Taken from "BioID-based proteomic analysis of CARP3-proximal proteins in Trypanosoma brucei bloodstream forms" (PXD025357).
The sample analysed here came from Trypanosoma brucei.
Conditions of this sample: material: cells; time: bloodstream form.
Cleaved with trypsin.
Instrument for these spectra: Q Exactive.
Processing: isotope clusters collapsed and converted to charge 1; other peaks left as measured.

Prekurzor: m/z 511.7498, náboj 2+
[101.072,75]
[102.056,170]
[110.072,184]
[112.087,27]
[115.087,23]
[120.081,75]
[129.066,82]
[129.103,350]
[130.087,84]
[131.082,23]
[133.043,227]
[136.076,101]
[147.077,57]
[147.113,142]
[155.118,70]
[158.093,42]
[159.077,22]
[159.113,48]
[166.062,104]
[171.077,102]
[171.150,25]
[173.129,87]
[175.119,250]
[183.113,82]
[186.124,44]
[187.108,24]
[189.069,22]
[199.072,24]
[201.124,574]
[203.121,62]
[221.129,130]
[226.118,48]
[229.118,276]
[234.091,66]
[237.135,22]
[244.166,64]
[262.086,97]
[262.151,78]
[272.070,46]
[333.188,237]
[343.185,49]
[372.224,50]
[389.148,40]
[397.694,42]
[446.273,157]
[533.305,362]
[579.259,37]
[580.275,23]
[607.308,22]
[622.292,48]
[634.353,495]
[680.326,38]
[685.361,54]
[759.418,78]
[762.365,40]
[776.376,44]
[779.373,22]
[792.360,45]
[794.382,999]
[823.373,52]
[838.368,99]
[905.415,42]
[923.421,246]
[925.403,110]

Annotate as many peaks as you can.
y1 +R = 175.12 | y2 +S = 262.15 | y3 +A = 333.19 | y4 +I = 446.27 | y5 +S = 533.31 | y6 +T = 634.35 | y7 +C(cam) = 794.38 | y7++ = 397.69 | y8 +E = 923.42 | b2 +VE = 229.12 | b3 +C(cam) = 389.15 | y1-NH3 = 158.09 | y7-H2O = 776.38 | y8-H2O = 905.42 | a2 = 201.12 | internal-AS-CO = 131.08 | internal-AS = 159.08 | internal-C(cam)T-CO = 234.09 | internal-C(cam)T = 262.09 | immonium E = 102.06 | immonium R-NH3 = 112.09 | immonium C(cam) = 133.04

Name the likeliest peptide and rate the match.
{"VEC(cam)TSIASR": 0.99}

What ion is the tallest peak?
m/z 794.382 = y7; the last 7 residues (CTSIASR), charge 1+.

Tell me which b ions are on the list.
b2 and b3.

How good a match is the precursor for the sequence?
Calculated m/z 511.7504 implies an error of -1.2 ppm.